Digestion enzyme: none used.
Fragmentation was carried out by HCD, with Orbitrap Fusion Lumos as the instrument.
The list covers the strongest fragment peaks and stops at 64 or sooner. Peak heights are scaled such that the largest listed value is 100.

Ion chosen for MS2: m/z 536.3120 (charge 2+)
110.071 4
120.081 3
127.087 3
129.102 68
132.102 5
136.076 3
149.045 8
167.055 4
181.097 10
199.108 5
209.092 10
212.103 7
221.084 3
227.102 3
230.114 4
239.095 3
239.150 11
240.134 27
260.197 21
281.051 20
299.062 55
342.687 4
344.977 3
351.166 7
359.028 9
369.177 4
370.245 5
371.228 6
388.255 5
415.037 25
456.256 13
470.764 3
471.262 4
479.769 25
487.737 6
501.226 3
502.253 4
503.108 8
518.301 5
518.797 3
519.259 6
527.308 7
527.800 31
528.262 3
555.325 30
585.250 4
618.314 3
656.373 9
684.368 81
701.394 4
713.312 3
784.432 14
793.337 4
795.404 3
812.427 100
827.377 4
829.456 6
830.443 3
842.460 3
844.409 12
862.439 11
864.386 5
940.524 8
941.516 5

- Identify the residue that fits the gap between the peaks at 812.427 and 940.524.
  Delta = 128.097; match: lysine (K) (residue mass 128.095).

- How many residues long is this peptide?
  9 amino acid residues.

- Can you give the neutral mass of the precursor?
  The calculation (m/z − 1.00728) × 2 returns 1070.609 Da.

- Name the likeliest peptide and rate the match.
  VRAEVEQKL (99%)

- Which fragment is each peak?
  y1 132.102, b2-NH3 239.150, y2 260.197, b6 2+ 342.687, y3-H2O 370.245, y3-NH3 371.228, y3 388.255, b4 456.256, b8 2+ 470.764, p-H2O 2+ 527.308, p-NH3 2+ 527.800, b5 555.325, a6 656.373, b6 684.368, a7 784.432, b7-NH3 795.404, b7 812.427, b8 940.524

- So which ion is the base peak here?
  m/z 812.427 corresponds to b7, i.e. the first 7 residues (VRAEVEQ), charge 1+.